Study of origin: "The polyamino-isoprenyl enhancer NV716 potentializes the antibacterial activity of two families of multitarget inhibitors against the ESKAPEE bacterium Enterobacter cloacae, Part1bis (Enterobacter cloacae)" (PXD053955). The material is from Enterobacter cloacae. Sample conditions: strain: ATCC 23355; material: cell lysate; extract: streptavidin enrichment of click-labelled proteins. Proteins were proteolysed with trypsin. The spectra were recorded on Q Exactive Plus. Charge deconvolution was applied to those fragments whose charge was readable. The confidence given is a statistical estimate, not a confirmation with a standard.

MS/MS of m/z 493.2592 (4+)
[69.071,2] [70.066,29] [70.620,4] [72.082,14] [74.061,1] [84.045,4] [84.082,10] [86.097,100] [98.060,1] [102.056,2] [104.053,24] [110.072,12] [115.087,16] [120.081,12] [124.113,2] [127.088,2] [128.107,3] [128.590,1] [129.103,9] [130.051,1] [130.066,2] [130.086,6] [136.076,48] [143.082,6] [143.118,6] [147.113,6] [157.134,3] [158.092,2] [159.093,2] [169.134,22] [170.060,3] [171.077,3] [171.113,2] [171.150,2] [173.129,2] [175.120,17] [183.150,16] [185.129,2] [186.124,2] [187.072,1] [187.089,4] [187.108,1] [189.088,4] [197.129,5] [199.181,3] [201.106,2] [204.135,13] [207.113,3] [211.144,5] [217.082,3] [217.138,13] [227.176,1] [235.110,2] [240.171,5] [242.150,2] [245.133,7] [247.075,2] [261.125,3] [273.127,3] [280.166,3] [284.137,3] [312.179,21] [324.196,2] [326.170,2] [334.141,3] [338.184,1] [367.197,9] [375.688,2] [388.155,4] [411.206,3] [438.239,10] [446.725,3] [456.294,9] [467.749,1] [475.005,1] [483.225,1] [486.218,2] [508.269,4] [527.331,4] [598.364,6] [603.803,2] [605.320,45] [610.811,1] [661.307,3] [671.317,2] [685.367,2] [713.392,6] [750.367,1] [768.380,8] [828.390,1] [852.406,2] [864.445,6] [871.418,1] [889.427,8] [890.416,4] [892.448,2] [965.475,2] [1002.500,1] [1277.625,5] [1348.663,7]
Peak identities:
74.06 y1 2+
84.08 imm. K-NH3
86.10 imm. L/I
110.07 imm. H
115.09 a2
120.08 imm. F
129.10 y1-H2O
130.09 y1-NH3
136.08 imm. Y
143.08 b2
143.12 internal GL-CO
147.11 y1
157.13 internal LA-CO
171.11 internal GL
185.13 internal LA
186.12 y2-H2O
187.07 internal DA
187.11 y2-NH3
199.18 internal LI-CO
204.14 y2
207.11 internal FS-CO
227.18 internal LI
235.11 internal FS
242.15 internal AGL
338.18 internal SHL
367.20 y3
438.24 y4
446.73 b9 2+
605.32 y6-NH3
852.41 y8
864.45 a9
892.45 b9
1348.66 b13
Interpretation: AAGLAHFSHLIDDALAYGK (0.55) / AAGLAHFSHLIDDAIAYGK (0.40)
Mass alone cannot separate the I and L versions.